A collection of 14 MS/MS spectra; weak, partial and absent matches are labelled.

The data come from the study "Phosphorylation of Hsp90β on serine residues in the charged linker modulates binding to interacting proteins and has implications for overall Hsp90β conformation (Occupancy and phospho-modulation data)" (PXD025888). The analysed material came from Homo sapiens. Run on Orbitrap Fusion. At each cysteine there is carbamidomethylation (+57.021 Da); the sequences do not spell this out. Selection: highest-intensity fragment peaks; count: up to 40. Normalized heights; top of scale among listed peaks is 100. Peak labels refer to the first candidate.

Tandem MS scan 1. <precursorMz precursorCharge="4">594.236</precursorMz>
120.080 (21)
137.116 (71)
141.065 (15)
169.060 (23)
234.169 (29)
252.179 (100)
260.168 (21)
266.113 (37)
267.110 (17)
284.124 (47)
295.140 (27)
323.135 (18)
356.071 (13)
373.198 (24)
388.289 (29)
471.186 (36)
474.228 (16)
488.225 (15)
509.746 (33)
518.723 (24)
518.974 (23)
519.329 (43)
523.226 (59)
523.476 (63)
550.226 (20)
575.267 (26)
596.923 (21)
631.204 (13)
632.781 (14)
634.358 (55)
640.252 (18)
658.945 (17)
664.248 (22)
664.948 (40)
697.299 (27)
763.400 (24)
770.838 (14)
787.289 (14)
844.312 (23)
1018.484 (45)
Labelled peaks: 252.179 = y2 +PK(+8), 388.289 = y3 +K(+8), 519.329 = y4 +M, 260.168 = y4++, 634.358 = y5 +D, 763.400 = y6 +E, 284.124 = b3 +EGP, 137.116 = y1-H2O, 234.169 = y2-H2O, 373.198 = y6-H2O++, 474.228 = y8-H3PO4++, 1018.484 = y9-H3PO4, 509.746 = y9-H3PO4++, 550.226 = y9-NH3++, 575.267 = y10-H3PO4++, 632.781 = y11-H3PO4++, 697.299 = y12-H3PO4++, 770.838 = y13-H3PO4++, 169.060 = b2-H2O, 266.113 = b3-H2O, 323.135 = b4-H2O, 267.110 = internal EH, 120.080 = imm(F)
Top candidate: EGPGEEHFEDMAS(ph)DEDMK(+8)PK(+8) 99%

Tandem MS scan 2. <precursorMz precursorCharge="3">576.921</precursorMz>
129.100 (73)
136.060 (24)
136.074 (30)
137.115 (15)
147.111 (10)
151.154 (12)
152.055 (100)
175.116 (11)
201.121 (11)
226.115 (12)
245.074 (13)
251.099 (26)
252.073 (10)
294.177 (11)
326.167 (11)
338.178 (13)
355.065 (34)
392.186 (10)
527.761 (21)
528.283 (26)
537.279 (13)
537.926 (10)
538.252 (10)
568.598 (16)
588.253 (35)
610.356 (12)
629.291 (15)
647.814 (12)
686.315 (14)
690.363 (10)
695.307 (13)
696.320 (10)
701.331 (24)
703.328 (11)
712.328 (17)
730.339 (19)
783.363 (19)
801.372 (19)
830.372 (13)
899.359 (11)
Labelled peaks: 147.111 = y1 +K, 294.177 = y2 +F, 899.359 = y7, 588.253 = b5, 701.331 = b6 +L, 830.372 = b7 +E, 129.100 = y1-H2O, 629.291 = y5-H3PO4, 730.339 = y6-H3PO4, 801.372 = y7-H3PO4, 226.115 = b2-NH3
Top candidate: NKTEDLEATS(ph)EHFK 95%

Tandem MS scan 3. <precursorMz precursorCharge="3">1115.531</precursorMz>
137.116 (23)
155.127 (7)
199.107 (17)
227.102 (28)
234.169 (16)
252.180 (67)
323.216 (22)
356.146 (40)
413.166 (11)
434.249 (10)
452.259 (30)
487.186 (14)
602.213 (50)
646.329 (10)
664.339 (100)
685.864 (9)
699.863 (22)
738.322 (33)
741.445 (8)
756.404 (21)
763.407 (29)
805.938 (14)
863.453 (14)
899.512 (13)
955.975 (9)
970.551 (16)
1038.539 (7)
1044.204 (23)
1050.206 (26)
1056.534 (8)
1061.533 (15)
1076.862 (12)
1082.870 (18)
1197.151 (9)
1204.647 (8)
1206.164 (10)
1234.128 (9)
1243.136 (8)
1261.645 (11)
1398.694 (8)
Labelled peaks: 155.127 = y1 +K(+8), 252.180 = y2 +P, 323.216 = y3 +A, 452.259 = y4 +E, 664.339 = y6 +PD, 763.407 = y7 +V, 899.512 = y8 +K(+8), 970.551 = y9 +A, 227.102 = b2 +PE, 356.146 = b3 +E, 487.186 = b4 +M, 602.213 = b5 +D, 738.322 = b6 +K(+8), 1061.533 = b9 +PLI, 699.863 = b12++ +SLH, 756.404 = b13++ +L, 805.938 = b14++ +V, 863.453 = b15++ +D, 137.116 = y1-H2O, 234.169 = y2-H2O, 434.249 = y4-H2O, 646.329 = y6-H2O, 199.107 = a2, 1082.870 = p-H3PO4+++, 413.166 = internal PDEA
Top candidate: PEEMDK(+8)PLISLHLVDS(ph)DS(ph)SLAK(+8)VPDEAPK(+8) 35% or PEEMDK(+8)PLISLHLVDSDS(ph)S(ph)LAK(+8)VPDEAPK(+8) 35% or PEEMDK(+8)PLISLHLVDS(ph)DSS(ph)LAK(+8)VPDEAPK(+8) 25%
The fragments leave the site open.

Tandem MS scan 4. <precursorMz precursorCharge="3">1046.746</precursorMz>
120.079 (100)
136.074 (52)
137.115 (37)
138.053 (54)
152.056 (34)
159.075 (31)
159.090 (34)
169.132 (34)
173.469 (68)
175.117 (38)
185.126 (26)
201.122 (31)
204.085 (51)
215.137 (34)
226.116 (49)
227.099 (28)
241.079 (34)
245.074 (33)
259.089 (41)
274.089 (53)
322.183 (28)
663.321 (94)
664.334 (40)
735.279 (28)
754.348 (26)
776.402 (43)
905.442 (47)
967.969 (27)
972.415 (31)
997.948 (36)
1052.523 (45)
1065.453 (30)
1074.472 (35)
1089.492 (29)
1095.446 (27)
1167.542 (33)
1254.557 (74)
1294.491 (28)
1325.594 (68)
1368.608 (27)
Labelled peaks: nothing assigned
Top candidate: no confident match

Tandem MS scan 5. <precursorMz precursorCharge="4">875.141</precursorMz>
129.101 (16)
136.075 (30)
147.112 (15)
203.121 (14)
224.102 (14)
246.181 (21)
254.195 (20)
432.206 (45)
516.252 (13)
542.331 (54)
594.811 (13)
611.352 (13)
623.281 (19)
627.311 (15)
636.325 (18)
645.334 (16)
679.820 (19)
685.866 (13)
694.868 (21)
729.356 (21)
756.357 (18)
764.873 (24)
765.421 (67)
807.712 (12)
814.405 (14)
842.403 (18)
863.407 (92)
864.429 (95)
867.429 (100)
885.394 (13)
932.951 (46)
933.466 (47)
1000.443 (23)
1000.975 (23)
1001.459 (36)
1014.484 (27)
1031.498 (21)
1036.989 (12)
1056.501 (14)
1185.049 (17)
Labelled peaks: nothing assigned
Top candidate: no reliable match

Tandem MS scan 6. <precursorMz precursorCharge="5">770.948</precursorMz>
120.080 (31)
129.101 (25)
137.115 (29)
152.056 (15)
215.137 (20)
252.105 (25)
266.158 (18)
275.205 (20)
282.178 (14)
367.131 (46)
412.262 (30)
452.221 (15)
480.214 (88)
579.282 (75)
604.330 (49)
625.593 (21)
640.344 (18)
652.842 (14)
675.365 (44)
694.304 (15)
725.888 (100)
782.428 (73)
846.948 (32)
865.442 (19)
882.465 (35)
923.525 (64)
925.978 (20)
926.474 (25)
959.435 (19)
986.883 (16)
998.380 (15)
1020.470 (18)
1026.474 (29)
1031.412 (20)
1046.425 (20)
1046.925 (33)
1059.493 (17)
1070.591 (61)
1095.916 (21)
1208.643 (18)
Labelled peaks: nothing assigned
Top candidate: unidentified

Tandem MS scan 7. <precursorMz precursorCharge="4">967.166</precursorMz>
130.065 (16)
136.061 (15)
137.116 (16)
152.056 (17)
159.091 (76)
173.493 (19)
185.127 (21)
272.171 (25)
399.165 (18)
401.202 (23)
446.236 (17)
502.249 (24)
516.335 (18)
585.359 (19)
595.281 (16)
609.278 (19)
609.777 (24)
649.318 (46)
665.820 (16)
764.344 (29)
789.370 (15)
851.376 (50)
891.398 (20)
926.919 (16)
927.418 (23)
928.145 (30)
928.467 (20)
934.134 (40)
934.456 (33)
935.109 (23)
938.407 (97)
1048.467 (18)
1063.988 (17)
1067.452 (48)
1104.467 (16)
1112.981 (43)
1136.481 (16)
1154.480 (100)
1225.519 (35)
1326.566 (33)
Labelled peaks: 185.127 = y1 +R(+10), 401.202 = y3 +SE, 502.249 = y4 +T, 649.318 = y5 +F, 764.344 = y6 +D, 851.376 = y7 +S, 938.407 = y8 +S, 1067.452 = y9 +E, 1154.480 = y10 +S, 1225.519 = y11 +A, 1326.566 = y12 +T, 516.335 = b5, 891.398 = b16++, 926.919 = b17++ +A, 1048.467 = b19++ +NE, 1112.981 = b20++ +E, 1136.481 = y10-H2O, 585.359 = b6-H3PO4, 1063.988 = b20-H3PO4++, 1104.467 = b20-NH3++, 159.091 = imm(W), 927.418 = b17++ isotope
Top candidate: R(+10)AAAK(+8)S(ph)PDLSNQNSDQANEEWETASESSDFTSER(+10) 85% or R(+10)AAAK(+8)SPDLS(ph)NQNSDQANEEWETASESSDFTSER(+10) 10% or R(+10)AAAK(+8)SPDLSNQNS(ph)DQANEEWETASESSDFTSER(+10) 5%
The fragments leave the site open.

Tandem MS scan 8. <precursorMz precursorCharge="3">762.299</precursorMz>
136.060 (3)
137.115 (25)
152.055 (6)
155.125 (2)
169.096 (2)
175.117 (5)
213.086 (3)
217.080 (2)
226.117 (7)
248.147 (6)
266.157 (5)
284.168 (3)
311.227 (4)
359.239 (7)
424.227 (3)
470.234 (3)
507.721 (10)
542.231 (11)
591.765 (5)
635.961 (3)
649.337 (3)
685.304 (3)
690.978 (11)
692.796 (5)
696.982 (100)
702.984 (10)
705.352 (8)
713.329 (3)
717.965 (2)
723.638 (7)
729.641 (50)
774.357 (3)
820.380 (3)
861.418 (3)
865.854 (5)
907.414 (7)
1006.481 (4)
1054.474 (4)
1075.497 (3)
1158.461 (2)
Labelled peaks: nothing assigned
Top candidate: no peptide assigned

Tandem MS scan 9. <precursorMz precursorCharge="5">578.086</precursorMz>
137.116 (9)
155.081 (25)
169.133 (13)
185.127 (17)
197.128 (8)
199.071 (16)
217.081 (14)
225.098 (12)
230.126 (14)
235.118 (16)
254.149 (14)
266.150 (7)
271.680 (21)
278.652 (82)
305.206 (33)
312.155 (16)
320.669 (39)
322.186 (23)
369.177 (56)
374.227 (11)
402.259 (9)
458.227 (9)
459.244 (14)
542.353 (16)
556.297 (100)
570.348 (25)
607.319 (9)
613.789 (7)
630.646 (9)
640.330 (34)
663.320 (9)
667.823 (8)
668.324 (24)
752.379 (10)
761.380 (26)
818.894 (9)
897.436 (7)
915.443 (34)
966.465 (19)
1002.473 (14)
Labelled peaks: nothing assigned
Top candidate: unassigned

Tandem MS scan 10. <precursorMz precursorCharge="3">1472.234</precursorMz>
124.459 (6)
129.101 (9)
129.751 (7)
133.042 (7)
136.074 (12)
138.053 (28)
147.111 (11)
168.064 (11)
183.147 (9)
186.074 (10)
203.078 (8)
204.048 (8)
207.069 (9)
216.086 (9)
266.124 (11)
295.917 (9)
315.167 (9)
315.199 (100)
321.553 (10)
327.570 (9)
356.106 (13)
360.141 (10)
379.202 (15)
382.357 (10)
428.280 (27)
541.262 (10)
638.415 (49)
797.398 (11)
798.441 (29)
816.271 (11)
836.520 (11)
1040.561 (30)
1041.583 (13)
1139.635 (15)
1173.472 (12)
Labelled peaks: nothing assigned
Top candidate: no peptide assigned

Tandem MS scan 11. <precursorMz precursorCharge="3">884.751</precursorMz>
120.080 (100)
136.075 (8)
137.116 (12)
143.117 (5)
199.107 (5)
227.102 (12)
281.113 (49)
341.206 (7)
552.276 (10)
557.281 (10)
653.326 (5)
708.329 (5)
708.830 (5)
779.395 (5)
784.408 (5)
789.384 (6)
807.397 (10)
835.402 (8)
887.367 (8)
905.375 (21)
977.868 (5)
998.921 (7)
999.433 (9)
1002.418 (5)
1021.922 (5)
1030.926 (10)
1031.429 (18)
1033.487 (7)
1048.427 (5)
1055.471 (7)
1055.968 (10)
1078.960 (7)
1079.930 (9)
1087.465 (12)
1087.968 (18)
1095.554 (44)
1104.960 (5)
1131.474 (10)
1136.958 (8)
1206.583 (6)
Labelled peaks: nothing assigned
Top candidate: no reliable match

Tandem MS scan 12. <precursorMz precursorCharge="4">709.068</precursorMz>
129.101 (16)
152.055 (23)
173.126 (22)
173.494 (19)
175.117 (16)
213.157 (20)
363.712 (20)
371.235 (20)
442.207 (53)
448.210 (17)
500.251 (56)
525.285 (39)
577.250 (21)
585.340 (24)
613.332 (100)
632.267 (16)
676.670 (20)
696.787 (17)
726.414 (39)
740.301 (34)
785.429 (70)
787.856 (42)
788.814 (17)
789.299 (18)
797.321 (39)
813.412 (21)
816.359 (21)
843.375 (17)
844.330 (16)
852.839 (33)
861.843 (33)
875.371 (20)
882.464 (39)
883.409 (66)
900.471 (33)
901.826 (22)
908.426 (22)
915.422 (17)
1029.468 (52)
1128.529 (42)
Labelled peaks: 175.117 = y1 +R, 448.210 = y4 +EGS, 577.250 = y5 +E, 789.299 = y14++, 500.251 = b5, 613.332 = b6 +L, 726.414 = b7 +L, 363.712 = b7++, 900.471 = b9 +SS, 632.267 = y12-H3PO4++, 696.787 = y13-H3PO4++, 740.301 = y14-H3PO4++, 797.321 = y15-H3PO4++, 861.843 = y16-H3PO4++, 901.826 = y16-H2O++, 882.464 = b9-H2O, 585.340 = a6
Top candidate: RASQGLLSSIENSES(ph)DSSEAKEEGSR 40% or RASQGLLSSIENSESDS(ph)SEAKEEGSR 30% or RASQGLLSSIENSESDSS(ph)EAKEEGSR 25%
The fragments leave the site open.

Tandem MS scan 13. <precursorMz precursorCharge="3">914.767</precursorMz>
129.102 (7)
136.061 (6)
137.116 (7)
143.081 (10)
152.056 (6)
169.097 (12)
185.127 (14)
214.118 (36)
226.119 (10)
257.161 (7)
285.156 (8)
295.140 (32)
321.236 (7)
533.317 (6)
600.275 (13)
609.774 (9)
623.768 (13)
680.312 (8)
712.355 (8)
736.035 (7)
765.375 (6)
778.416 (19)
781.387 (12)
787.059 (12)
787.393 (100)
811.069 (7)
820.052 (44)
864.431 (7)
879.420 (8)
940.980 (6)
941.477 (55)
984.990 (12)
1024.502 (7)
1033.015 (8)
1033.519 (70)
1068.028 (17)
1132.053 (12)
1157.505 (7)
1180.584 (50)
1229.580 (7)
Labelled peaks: nothing assigned
Top candidate: no peptide assigned

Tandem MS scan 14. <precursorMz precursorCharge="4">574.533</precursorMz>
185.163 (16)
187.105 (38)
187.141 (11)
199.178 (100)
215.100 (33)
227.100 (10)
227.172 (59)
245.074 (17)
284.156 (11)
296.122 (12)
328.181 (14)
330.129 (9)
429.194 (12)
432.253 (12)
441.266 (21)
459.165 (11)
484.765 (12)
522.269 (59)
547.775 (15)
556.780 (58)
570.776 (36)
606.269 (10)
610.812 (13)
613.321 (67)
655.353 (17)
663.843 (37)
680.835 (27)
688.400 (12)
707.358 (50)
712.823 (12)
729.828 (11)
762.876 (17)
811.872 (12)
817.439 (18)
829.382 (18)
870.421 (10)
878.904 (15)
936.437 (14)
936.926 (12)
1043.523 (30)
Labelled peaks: 432.253 = y3 +ERK, 688.400 = y5 +QK, 817.439 = y6 +E, 1043.523 = y8 +PE, 522.269 = y8++, 712.823 = y11++ +TLS(ph), 227.172 = b2 +LL, 441.266 = b4 +VD, 655.353 = b6 +VD, 556.780 = y9-H3PO4++, 613.321 = y10-H3PO4++, 663.843 = y11-H3PO4++, 707.358 = y12-H3PO4++, 811.872 = y13-H2O++, 829.382 = y14-H3PO4++, 936.437 = y16-H3PO4++, 199.178 = a2, 187.105 = internal VD-CO, 215.100 = internal VD, 227.100 = internal PE, 245.074 = internal DE, 328.181 = internal LVD, 330.129 = internal DVD, 429.194 = internal VDVD, 459.165 = internal DVDE, 936.926 = y16-H3PO4++ isotope
Top candidate: LLVDVDESTLS(ph)PEEQKERK 99%